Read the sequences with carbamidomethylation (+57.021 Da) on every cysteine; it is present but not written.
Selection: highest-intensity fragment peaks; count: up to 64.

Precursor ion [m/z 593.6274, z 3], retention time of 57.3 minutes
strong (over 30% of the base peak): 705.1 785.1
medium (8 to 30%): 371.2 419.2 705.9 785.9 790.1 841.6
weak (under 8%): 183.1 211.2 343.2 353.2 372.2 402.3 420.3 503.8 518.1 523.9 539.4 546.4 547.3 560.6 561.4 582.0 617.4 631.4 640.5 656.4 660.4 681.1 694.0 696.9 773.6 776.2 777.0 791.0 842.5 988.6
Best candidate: no confident match
Neutral mass: 1777.860 Da

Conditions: Species of origin: Trypanosoma brucei brucei TREU927. Affinity-purified small subunit assembly intermediate of the Trypanosoma brucei mitochondrial ribosome was analysed by LC-MS/MS to inventory mitoribosomal proteins and maturation factors. The inventory supported a cryo-EM structure. No comparison groups are designed. Experimental condition: strain: TREU927; material: affinity-purified mitoribosomal small subunit assembly intermediate. The sample was digested using trypsin. The spectra were recorded on LTQ Orbitrap Elite. MS2 resolution: low (0.5 m/z tolerance).